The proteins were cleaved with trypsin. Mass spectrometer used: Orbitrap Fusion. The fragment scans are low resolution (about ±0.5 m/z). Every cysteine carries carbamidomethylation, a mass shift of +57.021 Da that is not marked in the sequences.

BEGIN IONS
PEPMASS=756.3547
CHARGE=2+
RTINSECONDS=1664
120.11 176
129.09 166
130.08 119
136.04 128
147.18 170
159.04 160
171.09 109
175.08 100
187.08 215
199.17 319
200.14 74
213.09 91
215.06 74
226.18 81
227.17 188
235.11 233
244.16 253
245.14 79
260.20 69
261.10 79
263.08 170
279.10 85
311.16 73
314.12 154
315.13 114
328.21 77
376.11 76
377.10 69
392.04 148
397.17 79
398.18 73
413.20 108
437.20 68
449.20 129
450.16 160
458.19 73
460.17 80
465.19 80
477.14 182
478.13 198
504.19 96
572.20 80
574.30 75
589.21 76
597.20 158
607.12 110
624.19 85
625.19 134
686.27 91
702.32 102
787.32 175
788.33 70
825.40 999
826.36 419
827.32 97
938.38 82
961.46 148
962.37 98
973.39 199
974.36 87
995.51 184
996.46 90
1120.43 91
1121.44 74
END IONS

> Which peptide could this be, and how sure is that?
MMEFWTNSLQPK, 99%

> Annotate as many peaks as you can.
147.18: y_1; 244.16: y_2; 572.20: y_5; 686.27: y_6; 787.32: y_7; 973.39: y_8; 1120.43: y_9; 263.08: b_2; 392.04: b_3; 129.09: y_1-H2O; 226.18: y_2-H2O; 227.17: y_2-NH3; 235.11: a_2; 120.11: F immonium; 159.04: W immonium; 788.33: y_7 iso1; 974.36: y_8 iso1; 1121.44: y_9 iso1

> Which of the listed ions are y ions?
y1, y2, y5, y6, y7, y8 and y9.

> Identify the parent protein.
THO complex subunit 5 (thoc5, Q9W1F4, Drosophila melanogaster), residues 537 to 548.